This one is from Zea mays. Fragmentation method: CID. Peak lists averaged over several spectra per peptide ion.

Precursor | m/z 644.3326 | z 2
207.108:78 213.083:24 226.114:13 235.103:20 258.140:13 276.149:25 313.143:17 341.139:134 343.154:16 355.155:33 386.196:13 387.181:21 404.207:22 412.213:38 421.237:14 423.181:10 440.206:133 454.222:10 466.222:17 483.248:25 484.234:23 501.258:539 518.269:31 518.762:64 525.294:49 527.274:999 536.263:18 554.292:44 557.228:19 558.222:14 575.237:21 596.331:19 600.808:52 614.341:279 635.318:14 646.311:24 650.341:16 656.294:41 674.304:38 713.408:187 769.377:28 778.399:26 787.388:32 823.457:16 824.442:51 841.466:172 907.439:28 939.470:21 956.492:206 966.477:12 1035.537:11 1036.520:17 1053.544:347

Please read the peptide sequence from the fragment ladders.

The 2+ precursor ion, m/z 644.3326, has neutral mass 1286.651 Da.

y series, C-terminal end first, starting from the mass of water plus a proton (19.018):
y2 276.149: +257.131 = possibly A + W, or E + K, or R + T
y3 404.207: +128.058 = Q
y4 501.258: +97.051 = P
y5 614.341: +113.083 = L/I
y6 713.408: +99.067 = V
y7 841.466: +128.058 = Q
y8 956.492: +115.026 = D
y9 1053.544: +97.052 = P
Final y -> MH+: 234.11 = possibly A + Y, or F + S, or H + P

b series read N-terminus first; origin at a proton (1.007):
b2 235.103: +234.096 = possibly A + Y, or F + S, or H + P
b ion 575.237: +340.134 = a stretch that the mass alone does not identify
b ion 674.304: +99.067 = V
b ion 787.388: +113.084 = L/I

What the steps support is [gap 234.096]PDQVLPQ[gap 257.131]; they leave the rest open. Mass does not tell L from I, so L stands for either.

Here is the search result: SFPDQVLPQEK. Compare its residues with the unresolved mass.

SF accounts for the 234.096 gap (calc. 234.100).
EK accounts for the 257.131 gap (calc. 257.138).
Peptide mass: 1286.651 Da (calculated).

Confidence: very strong, 99%
Annotated peaks: y(9)^2 527.274, y(4) 501.258, y(9) 1053.544, y(5) 614.341, y(8) 956.492, y(6) 713.408, y(7) 841.466, PDQ internal 341.139, PDQV internal 440.206, a(2) 207.108, y(9)-17^2 518.762, y(10)^2 600.808, y(7)-17 824.442, b(6)-18 656.294, b(6) 674.304, PQE internal 355.155, b(7) 787.388, y(9)-18^2 518.269, b(7)-18 769.377, y(4)-18 483.248, y(2) 276.149, a(6) 646.311, PD internal 213.083, y(4)-17 484.234, y(3) 404.207, y(8)-17 939.470, y(3)-17 387.181, b(5) 575.237, b(2) 235.103, b(5)-18 557.228, y(5)-18 596.331, y(9)-17 1036.520, y(7)-18 823.457, DQV internal 343.154, PDQVLP internal 650.341, y(7)^2 421.237, precursor-18^2 635.318, b(5)-18+i 558.222, y(2)-18 258.140, PQ internal 226.114, y(3)-18 386.196, y(9)-18 1035.537